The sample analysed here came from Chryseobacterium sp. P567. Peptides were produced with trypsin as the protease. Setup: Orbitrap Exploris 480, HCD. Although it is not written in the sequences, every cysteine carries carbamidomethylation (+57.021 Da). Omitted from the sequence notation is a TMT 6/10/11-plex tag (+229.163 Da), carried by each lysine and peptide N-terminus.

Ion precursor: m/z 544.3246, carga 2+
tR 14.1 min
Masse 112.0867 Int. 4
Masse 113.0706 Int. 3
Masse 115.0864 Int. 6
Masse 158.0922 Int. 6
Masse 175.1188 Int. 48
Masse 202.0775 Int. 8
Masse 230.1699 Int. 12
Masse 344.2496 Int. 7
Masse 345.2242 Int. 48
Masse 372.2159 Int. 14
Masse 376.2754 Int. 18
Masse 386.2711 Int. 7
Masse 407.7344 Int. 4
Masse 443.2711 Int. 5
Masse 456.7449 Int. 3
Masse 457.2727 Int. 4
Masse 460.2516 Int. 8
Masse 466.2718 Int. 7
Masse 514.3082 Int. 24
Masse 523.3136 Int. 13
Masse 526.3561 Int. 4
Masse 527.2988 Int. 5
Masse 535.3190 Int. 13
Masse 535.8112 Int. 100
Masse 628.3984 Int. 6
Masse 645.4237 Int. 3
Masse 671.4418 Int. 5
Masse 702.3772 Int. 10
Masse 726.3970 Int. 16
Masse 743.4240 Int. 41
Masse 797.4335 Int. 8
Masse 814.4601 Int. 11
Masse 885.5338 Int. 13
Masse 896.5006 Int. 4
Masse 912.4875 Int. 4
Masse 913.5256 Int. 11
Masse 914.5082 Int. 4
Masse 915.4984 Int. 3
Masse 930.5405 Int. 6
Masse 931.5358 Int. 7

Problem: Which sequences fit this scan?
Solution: RLEDAVR
Match probability: 0.95

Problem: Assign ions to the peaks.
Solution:
112.0867,immonium R-NH3
158.0922,y(1)-NH3
175.1188,y(1)
230.1699,cleaved tag
345.2242,y(3)
372.2159,b(4)^2+
386.2711,b(1)
407.7344,b(5)^2+
457.2727,b(6)^2+
460.2516,y(4)
535.3190,p-H2O^2+
535.8112,p-NH3^2+
628.3984,b(3)
702.3772,y(6)
726.3970,b(4)-NH3
743.4240,b(4)
797.4335,b(5)-NH3
814.4601,b(5)
885.5338,a(6)
896.5006,b(6)-NH3
913.5256,b(6)

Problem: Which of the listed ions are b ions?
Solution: b1, b3, b4, b5 and b6.

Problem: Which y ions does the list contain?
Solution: y1, y3, y4 and y6.

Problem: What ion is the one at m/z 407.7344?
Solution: m/z 407.7344 is assigned as b(5)^2+, that is, the first 5 residues (RLEDA), charge 2+.

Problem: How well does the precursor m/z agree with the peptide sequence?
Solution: Against the calculated m/z of 544.3247, the error is -0.2 ppm.